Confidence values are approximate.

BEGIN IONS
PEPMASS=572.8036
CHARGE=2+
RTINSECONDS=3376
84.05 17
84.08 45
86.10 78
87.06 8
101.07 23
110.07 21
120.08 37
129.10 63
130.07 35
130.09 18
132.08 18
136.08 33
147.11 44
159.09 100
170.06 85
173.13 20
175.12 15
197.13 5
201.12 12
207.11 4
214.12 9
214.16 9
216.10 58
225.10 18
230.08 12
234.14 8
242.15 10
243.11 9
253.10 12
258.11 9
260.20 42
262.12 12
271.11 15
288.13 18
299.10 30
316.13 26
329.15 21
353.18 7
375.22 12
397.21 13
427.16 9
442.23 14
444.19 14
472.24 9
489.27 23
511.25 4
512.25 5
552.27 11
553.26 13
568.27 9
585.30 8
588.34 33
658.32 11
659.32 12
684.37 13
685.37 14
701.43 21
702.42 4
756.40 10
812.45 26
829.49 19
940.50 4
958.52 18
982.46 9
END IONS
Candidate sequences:
1. WEQIVNDIK, confident
Calculated mass: 1143.5924 Da; Explained intensity: 52%; Bond coverage: 8 of 8; Precursor neutral mass: 1143.593 Da
Explained peaks: 84.05 = imm(E-18); 84.08 = imm(K-17); 86.10 = imm(L/I); 87.06 = imm(N); 101.07 = imm(Q); 129.10 = y1-18; 130.09 = y1-17; 147.11 = y1; 159.09 = imm(W); 260.20 = y2; 288.13 = a2; 316.13 = b2; 329.15 = internal VND; 375.22 = y3; 427.16 = b3-17; 442.23 = internal IVND; 444.19 = b3; 472.24 = y4-17; 489.27 = y4; 588.34 = y5; 701.43 = y6; 812.45 = y7-17; 829.49 = y7; 940.50 = y8-18; 958.52 = y8

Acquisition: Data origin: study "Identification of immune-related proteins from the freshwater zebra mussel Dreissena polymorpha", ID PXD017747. The origin of the sample is Dreissena polymorpha. The sample was digested using trypsin. Recorded on Q Exactive HF.